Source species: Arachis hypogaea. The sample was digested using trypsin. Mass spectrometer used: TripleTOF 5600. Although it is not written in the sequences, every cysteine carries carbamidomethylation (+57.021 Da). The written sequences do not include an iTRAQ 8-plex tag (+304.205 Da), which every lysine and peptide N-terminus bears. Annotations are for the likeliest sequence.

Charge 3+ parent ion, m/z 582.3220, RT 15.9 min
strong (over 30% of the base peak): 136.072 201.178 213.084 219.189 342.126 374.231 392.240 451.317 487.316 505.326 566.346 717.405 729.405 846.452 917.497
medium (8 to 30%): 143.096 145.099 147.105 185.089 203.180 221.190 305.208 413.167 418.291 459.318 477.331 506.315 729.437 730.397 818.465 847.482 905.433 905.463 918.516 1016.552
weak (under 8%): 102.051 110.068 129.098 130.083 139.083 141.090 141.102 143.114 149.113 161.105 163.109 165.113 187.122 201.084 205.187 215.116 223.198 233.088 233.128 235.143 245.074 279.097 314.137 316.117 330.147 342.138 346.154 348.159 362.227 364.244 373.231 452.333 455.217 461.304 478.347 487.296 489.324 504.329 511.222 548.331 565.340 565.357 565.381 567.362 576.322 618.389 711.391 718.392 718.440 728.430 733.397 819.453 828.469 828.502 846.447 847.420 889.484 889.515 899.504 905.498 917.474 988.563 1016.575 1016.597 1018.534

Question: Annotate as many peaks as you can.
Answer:
y1+ +K 451.317
y2+ +D 566.346
y3+ +Y 729.405
y4+ +V 828.469
y5+ +A 899.504
b1+ +S 392.240
b2+ +L 505.326
b4+ +PD 717.405
b5+ +E 846.452
b6+ +A 917.497
b7+ +V 1016.552
y2-H2O+ 548.331
y3-H2O+ 711.391
b2-H2O+ 487.316
a1+ 364.244
a2+ 477.331
a6+ 889.484
a7+ 988.563
precursor-H2O+++ 576.322
int PD 213.084
int DE 245.074
int YD 279.097
int PDE 342.126
int PDEA 413.167

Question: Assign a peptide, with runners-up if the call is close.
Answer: SLPDEAVYDK
Confidence: 99%

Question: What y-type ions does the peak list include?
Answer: y1, y2, y3, y4 and y5.